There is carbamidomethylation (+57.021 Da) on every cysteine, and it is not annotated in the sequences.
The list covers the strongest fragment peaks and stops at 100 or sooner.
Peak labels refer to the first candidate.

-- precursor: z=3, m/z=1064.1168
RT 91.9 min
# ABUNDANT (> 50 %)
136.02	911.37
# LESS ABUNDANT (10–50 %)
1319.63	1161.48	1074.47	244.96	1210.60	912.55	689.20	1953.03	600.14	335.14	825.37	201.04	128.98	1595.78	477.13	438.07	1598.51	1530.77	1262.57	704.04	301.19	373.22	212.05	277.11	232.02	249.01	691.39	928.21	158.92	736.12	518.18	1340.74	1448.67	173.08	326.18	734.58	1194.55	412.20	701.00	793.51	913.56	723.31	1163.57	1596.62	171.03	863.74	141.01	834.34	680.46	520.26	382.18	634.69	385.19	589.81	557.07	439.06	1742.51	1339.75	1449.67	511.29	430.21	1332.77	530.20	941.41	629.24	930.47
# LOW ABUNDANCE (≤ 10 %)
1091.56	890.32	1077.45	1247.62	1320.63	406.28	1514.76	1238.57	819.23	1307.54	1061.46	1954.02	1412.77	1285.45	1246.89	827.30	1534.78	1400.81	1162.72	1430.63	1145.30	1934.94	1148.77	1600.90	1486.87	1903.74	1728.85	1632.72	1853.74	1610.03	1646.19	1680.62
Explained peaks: 723.31 = y6 | 911.37 = y8 | 1074.47 = y9 | 1161.48 = y10 | 1262.57 = y11 | 1319.63 = y12 | 1448.67 = y13 | 1953.03 = y17 | 335.14 = b3 | 406.28 = b4 | 1091.56 = b10 | 1238.57 = b11 | 1430.63 = y13-H2O | 1934.94 = y17-H2O | 518.18 = b5-NH3 | 1853.74 = b16-H2O | 1307.54 = a12 | 1595.78 = y14 or b14 | 136.02 = Y immonium | 912.55 = y8 13C | 1320.63 = y12 13C | 1449.67 = y13 13C | 1954.02 = y17 13C
First choice: YGNAEGAMCHFPFLFEGTSYSTCTTEGR
Match confidence: 99%
Modifications: only the fixed ones | Elemental formula: C138H196N36O46S3 | Calculated mass: 3189.3267 Da | Mass error: +0.6 ppm | Bond coverage: 11 of 27 | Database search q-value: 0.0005 | Protein's organism: Danio rerio | Observed mass: 3189.329 Da | Order taken from the database: Y1-N3, E5-H10, P12-F15, S21-T22, C23-R28

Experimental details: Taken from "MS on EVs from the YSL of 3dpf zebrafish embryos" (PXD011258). organism=Danio rerio. Digestion enzyme: trypsin. MS/MS on LTQ Orbitrap, fragmentation by HCD. MS2 resolution: low (0.5 m/z tolerance).